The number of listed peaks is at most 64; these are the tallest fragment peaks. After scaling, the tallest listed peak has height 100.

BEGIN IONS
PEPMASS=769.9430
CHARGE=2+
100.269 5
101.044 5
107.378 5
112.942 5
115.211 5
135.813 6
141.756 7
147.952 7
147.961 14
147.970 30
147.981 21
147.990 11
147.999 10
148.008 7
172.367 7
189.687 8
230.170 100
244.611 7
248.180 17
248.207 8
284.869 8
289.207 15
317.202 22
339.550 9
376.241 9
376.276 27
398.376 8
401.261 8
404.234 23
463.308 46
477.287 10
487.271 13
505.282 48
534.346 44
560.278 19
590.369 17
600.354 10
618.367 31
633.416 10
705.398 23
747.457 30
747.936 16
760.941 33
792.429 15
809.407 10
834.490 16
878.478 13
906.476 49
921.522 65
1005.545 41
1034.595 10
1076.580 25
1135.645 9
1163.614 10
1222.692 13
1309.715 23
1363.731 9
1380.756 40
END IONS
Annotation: cleaved tag = 230.170, y7 = 921.522, b7 = 906.476, b3 = 505.282, y2 = 463.308, y3 = 534.346, b8 = 1005.545, parent-18^2 = 760.941, b4 = 618.367, y5 = 747.457, y1 = 376.276, b9 = 1076.580, b2 = 404.234, b5 = 705.398, b1 = 317.202, a4 = 590.369, y6 = 834.490, a1 = 289.207, b6 = 792.429, b3-18 = 487.271, y10 = 1222.692, a7 = 878.478, b4-18 = 600.354, b10 = 1163.614, y4 = 633.416, y8 = 1034.595, a3 = 477.287, a2 = 376.241, y9 = 1135.645
Match: [TMT6plex]-SSTISSNVASK[TMT6plex]
ID confidence: confident, 99%
Modifications: a TMT 6/10/11-plex tag on the N-terminus and a TMT 6/10/11-plex tag on K11
Chemical formula: C59[13C]8H117N15[15N]2O23
Theoretical neutral mass: 1537.8717 Da
Error: -0.2 ppm
Bond coverage: 10 of 10
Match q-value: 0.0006
Organism: Homo sapiens
Observed mass: 1537.871 Da
Specificity: one end was not made by the enzyme

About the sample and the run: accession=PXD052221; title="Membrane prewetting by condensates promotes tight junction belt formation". Organism of origin: Canis lupus familiaris. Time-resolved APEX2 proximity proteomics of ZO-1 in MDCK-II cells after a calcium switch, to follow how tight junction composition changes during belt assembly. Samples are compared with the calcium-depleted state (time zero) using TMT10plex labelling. The sample: strain: MDCK-II. Proteolysis was carried out with trypsin. Spectra were acquired on Orbitrap Fusion Lumos.